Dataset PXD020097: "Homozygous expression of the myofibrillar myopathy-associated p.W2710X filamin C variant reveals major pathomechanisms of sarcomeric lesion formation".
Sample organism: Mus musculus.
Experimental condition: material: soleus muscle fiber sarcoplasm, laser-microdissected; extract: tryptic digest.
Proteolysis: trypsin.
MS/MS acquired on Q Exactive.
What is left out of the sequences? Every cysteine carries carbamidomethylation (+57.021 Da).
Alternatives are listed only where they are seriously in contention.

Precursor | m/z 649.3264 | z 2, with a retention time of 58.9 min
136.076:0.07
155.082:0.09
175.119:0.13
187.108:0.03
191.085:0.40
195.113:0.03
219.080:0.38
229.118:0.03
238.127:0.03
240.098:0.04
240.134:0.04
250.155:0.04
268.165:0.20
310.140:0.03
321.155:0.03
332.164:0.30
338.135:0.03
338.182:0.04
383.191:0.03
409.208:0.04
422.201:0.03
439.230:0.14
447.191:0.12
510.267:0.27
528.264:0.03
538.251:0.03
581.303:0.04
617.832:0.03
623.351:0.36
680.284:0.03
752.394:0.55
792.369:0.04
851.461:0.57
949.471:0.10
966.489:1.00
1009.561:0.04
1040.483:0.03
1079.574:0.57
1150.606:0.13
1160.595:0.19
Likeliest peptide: M[+15.9949]ALDVEIATYR 99%
Mods: oxidation on M1
Molecular formula: C56H92N14O19S
Calculated monoisotopic mass: 1296.6384 Da
Precursor mass error: -0.1 ppm
Explained intensity: 88%
Backbone bonds with an ion: 10 of 10
Source protein: Desmin (Des, P31001)
Location: 395-405
Measured neutral mass: 1296.638 Da
Peak annotations: 136.076 [immonium Y] | 155.082 [b2-CH4SO] | 175.119 [y1] | 191.085 [a2] | 219.080 [b2] | 229.118 [int(LD)] | 268.165 [b3-CH4SO] | 321.155 [y2-NH3] | 332.164 [b3] | 338.182 [y2] | 383.191 [b4-CH4SO] | 422.201 [y3-NH3] | 439.230 [y3] | 447.191 [b4] | 510.267 [y4] | 623.351 [y5] | 752.394 [y6] | 851.461 [y7] | 949.471 [y8-NH3] | 966.489 [y8] | 1079.574 [y9] | 1150.606 [y10]